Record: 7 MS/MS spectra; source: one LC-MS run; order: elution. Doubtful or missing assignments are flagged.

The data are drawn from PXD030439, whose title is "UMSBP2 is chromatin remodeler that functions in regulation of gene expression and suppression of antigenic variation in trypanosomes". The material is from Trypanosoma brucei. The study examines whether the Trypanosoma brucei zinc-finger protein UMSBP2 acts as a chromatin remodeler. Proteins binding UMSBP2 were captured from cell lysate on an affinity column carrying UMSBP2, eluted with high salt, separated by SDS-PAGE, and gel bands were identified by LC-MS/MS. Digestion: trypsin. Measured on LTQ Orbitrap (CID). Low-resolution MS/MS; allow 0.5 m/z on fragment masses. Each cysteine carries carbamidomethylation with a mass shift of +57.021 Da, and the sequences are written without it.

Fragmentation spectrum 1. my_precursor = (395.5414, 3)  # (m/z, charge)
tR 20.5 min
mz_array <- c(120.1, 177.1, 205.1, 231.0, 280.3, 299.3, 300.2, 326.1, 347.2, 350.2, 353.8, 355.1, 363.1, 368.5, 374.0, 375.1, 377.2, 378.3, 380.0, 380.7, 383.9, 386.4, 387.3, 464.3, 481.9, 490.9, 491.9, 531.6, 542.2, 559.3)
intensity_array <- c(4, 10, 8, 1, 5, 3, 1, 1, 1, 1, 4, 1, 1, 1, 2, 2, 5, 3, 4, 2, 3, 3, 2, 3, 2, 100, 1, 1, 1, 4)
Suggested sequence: GFGIPDGEHKK - good
Species: Trypanosoma brucei; Precursor neutral mass: 1183.602 Da
Marked peaks: 120.1 immonium F, 177.1 a2, 205.1 b2, 375.1 b4, 490.9 y9++

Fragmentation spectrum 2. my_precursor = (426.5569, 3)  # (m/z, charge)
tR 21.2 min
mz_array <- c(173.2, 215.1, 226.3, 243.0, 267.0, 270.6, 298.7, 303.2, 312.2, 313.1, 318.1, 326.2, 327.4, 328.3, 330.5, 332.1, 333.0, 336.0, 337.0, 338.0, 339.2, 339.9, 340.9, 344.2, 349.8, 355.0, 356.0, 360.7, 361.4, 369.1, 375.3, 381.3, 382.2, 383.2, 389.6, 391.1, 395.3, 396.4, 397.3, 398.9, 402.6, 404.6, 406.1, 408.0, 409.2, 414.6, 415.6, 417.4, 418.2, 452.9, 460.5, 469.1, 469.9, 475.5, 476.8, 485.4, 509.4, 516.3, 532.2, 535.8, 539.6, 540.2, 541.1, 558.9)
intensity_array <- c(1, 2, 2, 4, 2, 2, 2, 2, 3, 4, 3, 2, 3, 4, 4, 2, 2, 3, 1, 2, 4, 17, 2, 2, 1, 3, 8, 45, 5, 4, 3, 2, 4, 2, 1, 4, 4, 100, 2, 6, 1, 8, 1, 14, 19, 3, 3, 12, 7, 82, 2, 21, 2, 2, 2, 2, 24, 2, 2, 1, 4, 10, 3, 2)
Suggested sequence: EMILADSASGRK - good
Species: Trypanosoma brucei; Precursor neutral mass: 1276.649 Da
Marked peaks: 339.9 y10+++, 356.0 b3-H2O, 360.7 y7++, 396.4 y8++, 452.9 y9++, 509.4 y10++, 540.2 b5-H2O, 541.1 b5-H2O M+1

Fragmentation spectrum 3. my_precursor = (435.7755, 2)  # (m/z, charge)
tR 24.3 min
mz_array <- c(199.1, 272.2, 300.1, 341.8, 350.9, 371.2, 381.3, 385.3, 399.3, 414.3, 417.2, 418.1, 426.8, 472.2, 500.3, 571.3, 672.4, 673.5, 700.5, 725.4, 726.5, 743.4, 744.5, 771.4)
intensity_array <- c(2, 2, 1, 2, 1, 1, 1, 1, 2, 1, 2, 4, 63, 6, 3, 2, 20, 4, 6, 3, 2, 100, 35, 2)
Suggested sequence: unassigned
Precursor neutral mass: 869.536 Da

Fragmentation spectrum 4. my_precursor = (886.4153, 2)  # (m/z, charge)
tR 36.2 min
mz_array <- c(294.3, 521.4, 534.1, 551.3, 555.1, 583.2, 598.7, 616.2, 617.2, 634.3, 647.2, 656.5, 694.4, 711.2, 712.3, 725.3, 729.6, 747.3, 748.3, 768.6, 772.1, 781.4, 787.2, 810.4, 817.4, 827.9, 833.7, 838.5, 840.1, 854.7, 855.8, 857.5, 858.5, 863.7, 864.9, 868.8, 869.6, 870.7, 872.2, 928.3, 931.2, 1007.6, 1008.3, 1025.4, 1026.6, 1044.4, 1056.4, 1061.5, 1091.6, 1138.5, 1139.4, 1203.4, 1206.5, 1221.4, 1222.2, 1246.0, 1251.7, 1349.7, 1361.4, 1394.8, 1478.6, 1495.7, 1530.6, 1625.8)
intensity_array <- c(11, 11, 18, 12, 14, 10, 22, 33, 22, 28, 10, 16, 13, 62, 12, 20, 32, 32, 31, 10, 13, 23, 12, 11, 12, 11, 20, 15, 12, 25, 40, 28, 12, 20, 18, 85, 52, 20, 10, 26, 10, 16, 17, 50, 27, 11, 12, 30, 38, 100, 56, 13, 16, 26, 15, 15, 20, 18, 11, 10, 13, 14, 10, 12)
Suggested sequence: GSFQTILQWCQEM(+15.99)K - firm
Species: Trypanosoma brucei; Precursor neutral mass: 1770.816 Da
Marked peaks: 534.1 y4-NH3, 551.3 y4, 616.2 b6-H2O, 634.3 b6, 711.2 y5, 712.3 y5 M+1, 747.3 b7, 857.5 b8-H2O, 858.5 b8-H2O M+1, 1025.4 y7, 1026.6 y7 M+1, 1044.4 b9-NH3, 1061.5 b9, 1138.5 y8, 1139.4 y8 M+1, 1221.4 b10, 1251.7 y9, 1349.7 b11, 1478.6 b12, 1625.8 b13

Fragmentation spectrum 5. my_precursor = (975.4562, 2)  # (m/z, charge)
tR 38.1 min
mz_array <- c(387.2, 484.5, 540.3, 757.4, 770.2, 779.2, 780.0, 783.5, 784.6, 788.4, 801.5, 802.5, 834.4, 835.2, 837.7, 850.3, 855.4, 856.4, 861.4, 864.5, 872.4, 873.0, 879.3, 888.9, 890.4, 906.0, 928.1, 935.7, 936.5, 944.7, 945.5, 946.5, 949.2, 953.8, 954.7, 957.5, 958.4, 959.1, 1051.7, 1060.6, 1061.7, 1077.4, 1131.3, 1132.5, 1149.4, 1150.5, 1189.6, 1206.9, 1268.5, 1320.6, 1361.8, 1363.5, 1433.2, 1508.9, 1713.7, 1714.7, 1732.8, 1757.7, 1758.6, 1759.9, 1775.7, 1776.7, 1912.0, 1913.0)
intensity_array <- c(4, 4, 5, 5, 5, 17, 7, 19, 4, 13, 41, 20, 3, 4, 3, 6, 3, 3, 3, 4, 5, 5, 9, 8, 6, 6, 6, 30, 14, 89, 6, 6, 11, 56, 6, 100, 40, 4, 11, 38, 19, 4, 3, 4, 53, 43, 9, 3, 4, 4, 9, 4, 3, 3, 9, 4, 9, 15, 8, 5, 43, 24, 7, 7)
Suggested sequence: not identified
Precursor neutral mass: 1948.898 Da

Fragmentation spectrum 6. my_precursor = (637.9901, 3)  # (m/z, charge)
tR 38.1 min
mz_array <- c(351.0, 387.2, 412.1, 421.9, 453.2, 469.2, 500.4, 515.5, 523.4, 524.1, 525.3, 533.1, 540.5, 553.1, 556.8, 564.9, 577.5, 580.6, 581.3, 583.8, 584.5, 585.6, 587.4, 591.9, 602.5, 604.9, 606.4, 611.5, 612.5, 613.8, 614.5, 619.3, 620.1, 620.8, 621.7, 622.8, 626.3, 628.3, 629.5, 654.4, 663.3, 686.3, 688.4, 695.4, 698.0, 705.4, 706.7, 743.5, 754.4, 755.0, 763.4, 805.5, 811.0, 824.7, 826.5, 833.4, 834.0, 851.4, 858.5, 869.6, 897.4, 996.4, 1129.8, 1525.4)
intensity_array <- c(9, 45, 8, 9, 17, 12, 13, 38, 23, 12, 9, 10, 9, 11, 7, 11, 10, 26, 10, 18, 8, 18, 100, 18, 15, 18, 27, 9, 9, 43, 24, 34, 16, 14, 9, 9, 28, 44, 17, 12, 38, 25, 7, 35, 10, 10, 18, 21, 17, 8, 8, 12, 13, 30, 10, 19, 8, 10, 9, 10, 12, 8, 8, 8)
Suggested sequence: FVEFYGPGVDTLSLPDR - firm
Species: Trypanosoma brucei; Precursor neutral mass: 1910.948 Da
Marked peaks: 351.0 y6++, 387.2 y3, 500.4 y4, 523.4 b4, 585.6 y11++, 587.4 y5, 604.9 y12-H2O++, 613.8 y12++, 654.4 b12-H2O++, 663.3 b12++, 686.3 b5, 695.4 y13++, 698.0 b13-H2O++, 743.5 b6, 763.4 b14++, 833.4 y15++, 869.6 b16++, 897.4 b8, 996.4 b9

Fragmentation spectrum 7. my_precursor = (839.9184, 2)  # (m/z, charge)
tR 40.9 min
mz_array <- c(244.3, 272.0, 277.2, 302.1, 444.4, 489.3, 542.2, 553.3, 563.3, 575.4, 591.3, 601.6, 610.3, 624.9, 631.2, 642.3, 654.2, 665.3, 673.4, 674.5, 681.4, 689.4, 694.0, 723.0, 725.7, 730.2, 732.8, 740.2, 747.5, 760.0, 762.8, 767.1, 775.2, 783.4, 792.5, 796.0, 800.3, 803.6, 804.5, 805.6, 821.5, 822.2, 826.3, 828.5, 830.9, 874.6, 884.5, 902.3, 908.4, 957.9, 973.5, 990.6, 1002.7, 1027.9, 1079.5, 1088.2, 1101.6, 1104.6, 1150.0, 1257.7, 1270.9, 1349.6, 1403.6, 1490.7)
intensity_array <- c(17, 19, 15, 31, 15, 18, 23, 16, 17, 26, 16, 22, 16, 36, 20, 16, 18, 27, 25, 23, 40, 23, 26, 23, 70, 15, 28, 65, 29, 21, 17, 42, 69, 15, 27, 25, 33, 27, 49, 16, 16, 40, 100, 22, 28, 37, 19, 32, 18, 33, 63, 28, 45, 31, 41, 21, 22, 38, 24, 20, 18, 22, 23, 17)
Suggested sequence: unidentified
Precursor neutral mass: 1677.822 Da